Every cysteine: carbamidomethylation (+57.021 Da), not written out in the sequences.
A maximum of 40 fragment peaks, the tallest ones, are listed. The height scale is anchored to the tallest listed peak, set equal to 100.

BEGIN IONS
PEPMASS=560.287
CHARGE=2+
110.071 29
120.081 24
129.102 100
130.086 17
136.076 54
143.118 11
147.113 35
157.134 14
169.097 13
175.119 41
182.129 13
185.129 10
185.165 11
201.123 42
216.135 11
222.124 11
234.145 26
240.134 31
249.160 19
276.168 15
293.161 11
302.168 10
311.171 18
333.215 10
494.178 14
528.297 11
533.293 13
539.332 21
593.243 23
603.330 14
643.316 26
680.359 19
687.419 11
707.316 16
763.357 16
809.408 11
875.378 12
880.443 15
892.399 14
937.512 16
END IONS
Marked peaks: 147.113 y1 +K, 276.168 y4²⁺ +LYQ, 680.359 y5 +E, 809.408 y6 +E, 880.443 y7 +A, 240.134 b2 +(pyro)-QK, 311.171 b3 +A, 129.102 y1-H2O, 130.086 y1-NH3, 222.124 b2-H2O, 293.161 b3-H2O, 136.076 Imm-Y
Peptide: (pyro)-QKAEELYQK 99%
PTMs: cyclisation to pyroglutamate on the N-terminus
Monoisotopic mass: 1118.5608 Da
Share of listed intensity explained: 41%
Cleavages seen: 5 of 8
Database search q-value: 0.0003

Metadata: Sample species: Homo sapiens. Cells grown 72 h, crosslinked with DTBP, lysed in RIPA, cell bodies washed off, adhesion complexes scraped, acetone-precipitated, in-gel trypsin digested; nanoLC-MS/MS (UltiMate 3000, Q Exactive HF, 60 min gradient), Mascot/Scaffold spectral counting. Sample details: material: integrin adhesion complexes from keratinocytes; time: 72 h culture; extract: DTBP-crosslinked integrin adhesion complex isolation, in-gel trypsin digestion. Protease used: trypsin. Analysis was carried out on Q Exactive HF.